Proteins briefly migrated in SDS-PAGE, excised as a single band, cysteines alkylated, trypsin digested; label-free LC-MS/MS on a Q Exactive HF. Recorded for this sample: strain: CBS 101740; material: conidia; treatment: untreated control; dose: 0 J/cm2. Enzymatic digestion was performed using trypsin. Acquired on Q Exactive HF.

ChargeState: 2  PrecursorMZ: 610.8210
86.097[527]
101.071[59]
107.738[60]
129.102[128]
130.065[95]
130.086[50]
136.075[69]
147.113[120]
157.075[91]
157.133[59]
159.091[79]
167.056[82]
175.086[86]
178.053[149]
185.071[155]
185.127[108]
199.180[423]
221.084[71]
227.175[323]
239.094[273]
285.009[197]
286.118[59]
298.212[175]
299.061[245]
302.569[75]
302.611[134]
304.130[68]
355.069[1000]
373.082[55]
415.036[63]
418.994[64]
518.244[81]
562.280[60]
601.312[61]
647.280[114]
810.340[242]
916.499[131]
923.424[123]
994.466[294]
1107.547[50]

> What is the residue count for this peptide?
It contains 11 residues.

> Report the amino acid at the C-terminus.
Lysine [K].

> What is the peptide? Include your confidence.
#1 LLALYEC[+57.0215]GGPK (prob. 0.99)

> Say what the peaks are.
{"y1 +K": 147.11, "y5": 518.24, "y6 +E": 647.28, "y7 +Y": 810.34, "y8 +L": 923.42, "y9 +A": 994.47, "y10 +L": 1107.55, "b2 +LL": 227.18, "b3 +A": 298.21, "y1-H2O": 129.10, "y1-NH3": 130.09, "a2": 199.18, "internal-LA-CO": 157.13, "internal-LA": 185.13, "imm. L/I": 86.10, "imm. Y": 136.08}